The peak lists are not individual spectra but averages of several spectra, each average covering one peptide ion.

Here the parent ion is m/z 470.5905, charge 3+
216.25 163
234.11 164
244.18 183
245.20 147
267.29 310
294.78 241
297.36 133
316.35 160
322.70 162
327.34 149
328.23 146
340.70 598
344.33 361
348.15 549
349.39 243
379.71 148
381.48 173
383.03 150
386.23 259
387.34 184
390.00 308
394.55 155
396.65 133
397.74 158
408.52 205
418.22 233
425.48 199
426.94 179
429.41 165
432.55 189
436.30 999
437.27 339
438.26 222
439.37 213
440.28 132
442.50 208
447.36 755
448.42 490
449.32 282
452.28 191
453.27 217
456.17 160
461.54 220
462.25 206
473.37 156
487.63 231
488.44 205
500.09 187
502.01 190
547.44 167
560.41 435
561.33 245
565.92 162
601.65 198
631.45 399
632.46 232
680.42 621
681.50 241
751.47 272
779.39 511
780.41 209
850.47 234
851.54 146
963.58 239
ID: E[-18.0106]PARPM[+15.9949]VAIVGGSK
How sure: firm
Formula: C61H104N18O18S
Calculated mass: 1408.7497 Da
Matched intensity: 45%
Protein match: Phosphoglycerate kinase (pgk, P0A799)
Order not shown by the fragments: E1-P2, S13-K14
Fragment annotation:
234.11 → y2
348.15 → y4
447.36 → y5
560.41 → y6
631.45 → y7
316.35 → y7++
565.92 → y11++
601.65 → y12++
436.30 → b4
267.29 → b5++
680.42 → b6
340.70 → b6++
779.39 → b7
850.47 → b8
963.58 → b9
216.25 → y2-H2O
437.27 → b4 isotope
681.50 → b6 isotope
780.41 → b7 isotope
851.54 → b8 isotope

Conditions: The analysed material came from Escherichia coli. Fragmented by HCD. Fragment tolerance: 0.5 m/z.